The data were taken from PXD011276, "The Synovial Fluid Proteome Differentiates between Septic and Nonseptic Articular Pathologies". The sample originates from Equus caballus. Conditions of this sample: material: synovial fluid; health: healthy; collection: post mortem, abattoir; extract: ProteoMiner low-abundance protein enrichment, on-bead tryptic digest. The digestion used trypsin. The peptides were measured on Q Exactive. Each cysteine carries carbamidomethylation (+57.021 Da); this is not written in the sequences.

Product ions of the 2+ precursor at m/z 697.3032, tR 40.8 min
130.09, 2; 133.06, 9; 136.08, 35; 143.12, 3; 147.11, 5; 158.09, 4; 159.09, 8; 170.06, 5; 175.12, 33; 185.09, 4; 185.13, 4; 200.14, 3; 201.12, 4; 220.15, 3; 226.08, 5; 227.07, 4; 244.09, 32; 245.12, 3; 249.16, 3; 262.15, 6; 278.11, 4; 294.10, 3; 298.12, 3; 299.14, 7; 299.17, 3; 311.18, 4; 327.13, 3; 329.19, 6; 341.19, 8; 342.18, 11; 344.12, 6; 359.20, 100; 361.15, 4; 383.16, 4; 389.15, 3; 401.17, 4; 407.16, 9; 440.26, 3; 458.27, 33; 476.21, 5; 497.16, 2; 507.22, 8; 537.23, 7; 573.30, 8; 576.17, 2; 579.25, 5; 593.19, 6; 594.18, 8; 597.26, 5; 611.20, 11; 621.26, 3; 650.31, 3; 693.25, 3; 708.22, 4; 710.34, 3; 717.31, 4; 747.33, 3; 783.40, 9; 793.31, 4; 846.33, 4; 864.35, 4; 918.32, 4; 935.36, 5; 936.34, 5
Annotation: 136.08 imm. Y | 158.09 y1-NH3 | 175.12 y1 | 185.09 PS internal | 226.08 b2-H2O | 227.07 b2-NH3 | 244.09 b2 | 245.12 y2-NH3 | 262.15 y2 | 278.11 YN internal | 299.14 YY-CO internal | 327.13 YY internal | 341.19 y3-H2O | 342.18 y3-NH3 | 359.20 y3 | 389.15 b3-H2O | 407.16 b3 | 440.26 y4-H2O | 458.27 y4 | 579.25 y5-H2O | 597.26 y5 | 710.34 y6 | 918.32 b7-H2O | 936.34 b7
Peptide candidates:
  DQYYNIDVPSR + an aluminium ion in place of three protons (+23.958 Da) (site open) | 0.90